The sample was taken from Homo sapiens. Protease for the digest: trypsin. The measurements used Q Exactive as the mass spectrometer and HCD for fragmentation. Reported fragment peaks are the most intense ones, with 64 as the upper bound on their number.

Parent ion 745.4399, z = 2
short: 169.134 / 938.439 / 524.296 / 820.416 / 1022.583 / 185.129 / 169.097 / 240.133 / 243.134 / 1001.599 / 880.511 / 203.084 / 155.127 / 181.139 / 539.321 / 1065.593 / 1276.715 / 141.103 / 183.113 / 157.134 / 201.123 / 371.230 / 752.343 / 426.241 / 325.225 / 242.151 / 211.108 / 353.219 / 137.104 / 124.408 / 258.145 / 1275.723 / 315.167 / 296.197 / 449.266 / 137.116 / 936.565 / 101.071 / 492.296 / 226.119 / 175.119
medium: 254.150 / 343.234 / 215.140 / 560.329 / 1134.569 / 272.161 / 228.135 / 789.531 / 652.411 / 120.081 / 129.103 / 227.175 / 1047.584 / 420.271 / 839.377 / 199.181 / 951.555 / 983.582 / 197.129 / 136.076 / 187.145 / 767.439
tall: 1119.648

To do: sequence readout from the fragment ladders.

A neutral mass of 1488.865 Da follows from the precursor at m/z 745.4399 with charge 2+.

y ladder from the C-terminus, baseline water + proton = 19.018:
y1 181.139: +162.121 = R(+6.02)
y(n) 426.241: +245.102 = tentatively M + N, order unknown
y(n) 652.411: +226.170 = a gap consistent with L/I + L/I
y(n) 767.439: +115.028 = D
y(n) 880.511: +113.072 = L/I
y(n) 1022.583: +142.072 = a gap consistent with A + A
y(n) 1119.648: +97.065 = P
y(n) 1275.723: +156.075 = tentatively G + V, order unknown
Whole peptide (MH+) minus the last y ion: 214.15 = tentatively L/I + T, order unknown

b series read N-terminus first; origin at a proton (1.007):
b2 215.140: +214.133 = tentatively L/I + T, order unknown
b3 272.161: +57.021 = G
b4 371.230: +99.069 = V
b6 539.321: +168.091 = tentatively A + P, order unknown
b(n) 951.555: +412.234 = a gap that this step does not resolve

From b 539.321, y 1022.583 and the neutral mass: 71.02 = A
From b 539.321, y 880.511 and the neutral mass: 71.05 = A
From b 951.555, y 652.411 and the neutral mass: 113.09 = L/I
From b 951.555, y 426.241 and the neutral mass: 113.08 = L/I

Combined: <214.133>GVPAALDLL<245.102>R[Label:13C(6)]. These steps give only the mass of each gap. I and L are not distinguished.

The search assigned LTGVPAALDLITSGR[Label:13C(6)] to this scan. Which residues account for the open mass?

Gap 214.133 -> LT (214.132)
Gap 245.102 -> TSG (245.101)
Whole peptide: calculated 1488.861 Da, measured 1488.865.

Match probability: 99%
What each peak is:
* 181.14 = y1
* 426.24 = y4
* 652.41 = y6
* 767.44 = y7
* 880.51 = y8
* 1022.58 = y10
* 1119.65 = y11
* 560.33 = y11 2+
* 1275.72 = y13
* 215.14 = b2
* 272.16 = b3
* 371.23 = b4
* 539.32 = b6
* 951.56 = b10
* 197.13 = b2-H2O
* 254.15 = b3-H2O
* 353.22 = b4-H2O
* 187.15 = a2
* 343.23 = a4
* 141.10 = internal-PA-CO
* 157.13 = internal-AL-CO
* 169.10 = internal-PA
* 185.13 = internal-AL
* 199.18 = internal-LI-CO
* 227.18 = internal-LI
* 240.13 = internal-PAA
* 258.15 = internal-TGV